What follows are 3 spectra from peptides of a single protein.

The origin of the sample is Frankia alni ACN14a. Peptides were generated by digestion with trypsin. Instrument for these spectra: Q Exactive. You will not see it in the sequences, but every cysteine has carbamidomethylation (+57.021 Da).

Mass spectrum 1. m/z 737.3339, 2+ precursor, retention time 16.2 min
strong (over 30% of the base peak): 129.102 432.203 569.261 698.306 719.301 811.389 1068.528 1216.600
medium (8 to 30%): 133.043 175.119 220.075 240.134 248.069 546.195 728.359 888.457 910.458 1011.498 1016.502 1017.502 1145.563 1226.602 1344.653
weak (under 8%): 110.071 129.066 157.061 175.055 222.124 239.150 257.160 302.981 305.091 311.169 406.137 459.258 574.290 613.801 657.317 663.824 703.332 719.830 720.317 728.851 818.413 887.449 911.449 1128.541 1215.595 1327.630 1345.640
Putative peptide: CSGTGTVIEHPCR
Confidence: 99%
What each peak is: 110.071 (imm H), 133.043 (a1), 175.119 (y1), 220.075 (a2), 248.069 (b2), 305.091 (b3), 406.137 (b4), 432.203 (y3), 546.195 (b6-H2O), 569.261 (y4), 613.801 (y11(2+)), 657.317 (y12(2+)), 698.306 (y5), 811.389 (y6), 910.458 (y7), 1011.498 (y8), 1068.528 (y9), 1226.602 (y11)
Likely co-fragmented peptide: KQAQEAIEEQAAR, 2+, precursor 736.38. Ions: 257.160 (b2), 574.290 (y5), 703.332 (y6), 1016.502 (y9), 1215.595 (y11)

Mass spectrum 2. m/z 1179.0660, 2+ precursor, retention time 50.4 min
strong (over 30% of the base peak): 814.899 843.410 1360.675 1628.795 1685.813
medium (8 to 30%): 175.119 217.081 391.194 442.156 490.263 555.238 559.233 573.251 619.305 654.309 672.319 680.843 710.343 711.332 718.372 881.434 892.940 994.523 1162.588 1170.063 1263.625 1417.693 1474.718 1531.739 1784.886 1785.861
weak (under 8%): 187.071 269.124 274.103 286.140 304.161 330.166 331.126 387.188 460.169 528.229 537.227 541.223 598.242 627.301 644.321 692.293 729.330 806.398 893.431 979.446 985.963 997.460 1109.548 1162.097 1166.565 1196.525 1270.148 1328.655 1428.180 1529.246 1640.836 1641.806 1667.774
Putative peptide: LSGEGEVGPGGGPPGDLYVEVSER
Confidence: 99%
What each peak is: 175.119 (y1), 187.071 (int(GE)), 217.081 (int(SE)), 269.124 (int(GPGG)), 274.103 (int(SGE)), 286.140 (int(GEV)), 304.161 (y2), 331.126 (int(SGEG)), 387.188 (b4), 391.194 (y3), 490.263 (y4), 555.238 (b6-H2O), 573.251 (b6), 619.305 (y5), 644.321 (a7), 654.309 (b7-H2O), 672.319 (b7), 680.843 (y12(2+)), 711.332 (b8-H2O), 718.372 (y6), 814.899 (y16(2+)), 843.410 (y17(2+)), 881.434 (y7), 892.940 (y18(2+)), 979.446 (b12-H2O), 994.523 (y8), 997.460 (b12), 1109.548 (y9), 1166.565 (y10), 1170.063 (parent-H2O(2+)), 1263.625 (y11), 1360.675 (y12), 1417.693 (y13), 1474.718 (y14), 1531.739 (y15), 1628.795 (y16), 1685.813 (y17), 1784.886 (y18)

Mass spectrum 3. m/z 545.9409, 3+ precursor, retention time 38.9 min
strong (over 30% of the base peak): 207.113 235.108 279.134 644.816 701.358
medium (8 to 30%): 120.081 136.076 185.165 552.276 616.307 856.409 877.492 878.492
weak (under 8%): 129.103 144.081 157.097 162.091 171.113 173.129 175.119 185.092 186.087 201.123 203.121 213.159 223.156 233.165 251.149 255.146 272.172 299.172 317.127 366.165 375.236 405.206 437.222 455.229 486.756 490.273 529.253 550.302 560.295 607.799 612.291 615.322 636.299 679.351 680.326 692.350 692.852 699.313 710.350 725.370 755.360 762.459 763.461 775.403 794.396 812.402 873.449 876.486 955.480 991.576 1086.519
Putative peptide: SFLGQMVTSRPCPR
Confidence: 99%
What each peak is: 120.081 (imm F), 171.113 (int(LG)), 173.129 (int(VT-CO)), 175.119 (y1), 186.087 (int(GQ)), 201.123 (int(VT)), 207.113 (a2), 235.108 (b2), 255.146 (y2-NH3), 272.172 (y2), 299.172 (int(LGQ)), 317.127 (int(GQM)), 437.222 (y7(2+)), 486.756 (y8(2+)), 529.253 (y4), 552.276 (y9(2+)), 616.307 (y10(2+)), 636.299 (y11-NH3(2+)), 644.816 (y11(2+)), 692.350 (y12-H2O(2+)), 692.852 (y12-NH3(2+)), 701.358 (y12(2+)), 755.360 (y6-NH3), 856.409 (y7-NH3), 955.480 (y8-NH3), 1086.519 (y9-NH3)

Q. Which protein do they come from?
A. Chaperone protein DnaJ (dnaJ, Q0RP77).

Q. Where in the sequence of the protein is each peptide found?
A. SFLGQMVTSRPCPR (176-189), CSGTGTVIEHPCR (190-202), LSGEGEVGPGGGPPGDLYVEVSER (232-255).

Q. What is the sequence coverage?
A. The peptides cover 51 of the 381 residues, i.e. 13%.